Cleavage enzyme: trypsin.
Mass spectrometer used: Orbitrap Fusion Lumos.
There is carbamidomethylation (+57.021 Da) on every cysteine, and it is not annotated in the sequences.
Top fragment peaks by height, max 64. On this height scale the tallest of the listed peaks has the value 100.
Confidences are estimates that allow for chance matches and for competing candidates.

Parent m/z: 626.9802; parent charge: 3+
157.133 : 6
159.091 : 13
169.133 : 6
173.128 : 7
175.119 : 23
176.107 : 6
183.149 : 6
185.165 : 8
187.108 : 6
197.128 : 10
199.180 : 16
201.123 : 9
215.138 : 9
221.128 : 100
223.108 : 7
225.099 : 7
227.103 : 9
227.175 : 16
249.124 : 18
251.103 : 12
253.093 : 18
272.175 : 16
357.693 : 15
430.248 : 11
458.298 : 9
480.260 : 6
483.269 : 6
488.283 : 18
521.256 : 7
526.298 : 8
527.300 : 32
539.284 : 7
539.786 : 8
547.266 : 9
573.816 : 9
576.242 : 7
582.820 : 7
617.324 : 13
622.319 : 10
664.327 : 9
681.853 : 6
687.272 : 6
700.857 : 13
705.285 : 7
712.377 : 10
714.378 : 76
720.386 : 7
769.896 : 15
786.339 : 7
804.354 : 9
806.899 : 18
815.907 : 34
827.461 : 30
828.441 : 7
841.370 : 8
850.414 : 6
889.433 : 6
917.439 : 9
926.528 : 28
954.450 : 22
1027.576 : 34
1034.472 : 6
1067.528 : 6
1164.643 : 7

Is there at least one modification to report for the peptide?
Yes; deamidation on N6.

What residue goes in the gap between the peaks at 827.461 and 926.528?
Gap of 99.067 observed, consistent with residue mass 99.068 for valine (V).

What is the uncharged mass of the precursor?
Neutral mass = 3 × (m/z − 1.00728) = 1877.919 Da.

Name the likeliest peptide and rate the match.
TFSYTN[Deamidated]HTVLPEALER
Est. probability: 90%

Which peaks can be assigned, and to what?
int. TV-CO 173.128 | y1 175.119 | int. TV 201.123 | a2 221.128 | int. SY-CO 223.108 | int. N[Deamidated]H-CO 225.099 | int. PE 227.103 | b2 249.124 | int. SY 251.103 | int. N[Deamidated]H 253.093 | y6 2+ 357.693 | y4 488.283 | y10-H2O 2+ 573.816 | y10 2+ 582.820 | y5 617.324 | y12-H2O 2+ 681.853 | y6 714.378 | y14-H2O 2+ 806.899 | y14 2+ 815.907 | y7 827.461 | y15 2+ 889.433 | y8 926.528 | y9 1027.576 | y10 1164.643

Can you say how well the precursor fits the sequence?
The expected m/z is 626.9793, making the error +1.5 ppm.

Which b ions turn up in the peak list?
b2.

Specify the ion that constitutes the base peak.
m/z 221.128 represents a2, namely the first 2 residues (TF), charge 1+, minus CO.